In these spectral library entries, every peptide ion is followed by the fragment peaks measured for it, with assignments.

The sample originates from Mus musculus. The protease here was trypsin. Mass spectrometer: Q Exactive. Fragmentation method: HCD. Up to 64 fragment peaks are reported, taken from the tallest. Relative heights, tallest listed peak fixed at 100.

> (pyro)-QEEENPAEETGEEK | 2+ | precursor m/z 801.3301
120.0812,6
122.2107,4
125.2139,4
129.1023,7 = y1-H2O
136.0757,15
147.1134,7 = y1
175.1185,8
192.0486,5
226.0833,11 = internal-EN-H2O
241.0821,39 = b2
244.0916,7 = internal-EN
259.0918,18 = internal-EE
266.8940,7
283.1440,24
290.6016,6
311.1388,20
313.1864,8
355.1245,15
370.1248,14 = b3
388.2950,7
428.1891,8
462.2183,16 = y4
462.3425,8
499.1729,9 = b4
516.7981,11
563.2681,14 = y5
613.2127,12 = b5
640.3407,11
692.3165,13 = y6
821.3479,14 = y7
892.3858,10 = y8
971.4156,14 = y9-H2O
981.4548,10
989.4404,100 = y9
1467.7875,10
ID confidence: 0.99

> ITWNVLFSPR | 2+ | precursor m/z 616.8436
86.0966,100 = immonium L/I
87.0551,4 = immonium N
92.1669,17
101.0713,4
102.0551,7
110.0712,10
120.0808,54 = immonium F
129.1024,13
130.0652,4
136.0756,10
142.1226,6
143.1182,5
147.1124,5
159.0915,31 = immonium W
166.0862,7
169.0967,5
170.0598,3
173.1284,20
175.1191,14 = y1
185.1289,3
187.1446,14 = a2
199.1804,7
201.1233,10
214.1189,4 = internal-NV
215.1384,10 = b2
233.1648,31
249.1225,3
255.1456,3 = y2-NH3
261.1597,16
272.1714,7 = y2
276.1348,4
277.1176,3
284.1026,4
288.1346,6 = internal-TW
301.1301,10 = internal-WN
318.1800,14
321.6874,3
359.2033,9 = y3
385.2569,6
387.2702,4
389.2576,4
400.1989,3 = internal-WNV
402.1763,3 = internal-TWN
473.2695,4
501.2561,4
506.2711,13 = y4
532.3212,6
545.2028,4
619.3555,22 = y5
627.3790,3
660.3777,7
716.4300,6
718.4243,9 = y6
731.4197,9
817.4784,29
821.3112,4
830.4872,4
832.4633,17 = y7
916.5369,5
973.5677,37
1018.5526,16 = y8
1019.5377,7
1119.5953,4 = y9
1120.6267,11
ID confidence: 0.99

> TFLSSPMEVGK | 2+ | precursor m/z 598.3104
84.0447,14 = immonium E-H2O
84.0811,12 = immonium K-NH3
86.0968,100 = immonium L/I
92.1691,11
101.0714,24
102.0552,8 = immonium E
104.0532,4 = immonium M
110.0715,14
113.0713,8
120.0810,71 = immonium F
127.0869,3
129.1027,12 = y1-H2O
130.0864,7 = y1-NH3
136.0760,24
143.1180,3
147.1129,15 = y1
155.0816,5
159.0918,9
161.0745,6
169.0974,5
171.1129,3
175.1190,9
185.1651,44
187.1073,3 = y2-NH3
189.0698,4
200.1040,5
200.1397,3
201.1236,5
203.1207,5
207.1129,3
213.1601,23
215.1395,8
217.0825,5
219.1496,28
221.1286,37 = a2
223.1079,4
229.1187,7
231.1161,4 = b2-H2O
243.1347,5
247.1439,14
249.1236,20 = b2
341.2186,5
342.2020,6
372.1854,3
458.2074,3
483.7353,11
510.2578,6
547.3026,5
638.3145,4
660.3369,7 = y6
720.8599,3
733.3857,8
741.3582,17
747.3702,6 = y7
776.3674,3
785.3800,8
834.3969,10 = y8
835.4111,5
856.4163,10
947.4790,9 = y9
949.4716,18
967.4568,11
984.4713,10
1096.5081,4
ID confidence: 0.99

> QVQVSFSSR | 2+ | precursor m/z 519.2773
72.0812,86 = immonium V
84.0448,39 = immonium Q-NH3
84.0811,24
86.0968,100
91.0581,11
92.1684,15
101.0713,52 = a1
102.0554,51
110.0716,40
120.0810,39 = immonium F
129.0659,9
129.1025,33
130.0865,17
136.0764,16
147.1131,44
167.0557,32
167.0819,41
173.1291,16
175.1192,23 = y1
182.1294,31
183.1133,45
185.0919,13
185.1653,11
200.1397,43 = a2
201.1235,14
210.1241,21 = b2-H2O
211.1080,17 = b2-NH3
215.0852,10
228.1348,22 = b2
233.0956,11
233.1650,13
239.0952,10
241.0821,13
243.0805,15
245.1267,9 = y2-NH3
249.1230,9
258.1450,12
259.0918,14
260.1973,36
261.1604,27
276.1559,16
299.0623,93
338.1830,10 = b3-H2O
339.1657,40 = b3-NH3
344.9776,14
349.1854,11 = y3
359.0304,12
372.1222,10
396.7044,12 = y7-H2O^2+
415.0386,23
496.2527,14 = y4
510.2676,41 = precursor-H2O^2+
560.2789,10
583.2848,55 = y5
603.7990,16
631.3087,10
636.3042,21
639.3173,16
682.3511,28 = y6
725.2875,22
735.3696,17
778.3596,14
793.3838,10 = y7-NH3
810.4117,45 = y7
ID confidence: 0.99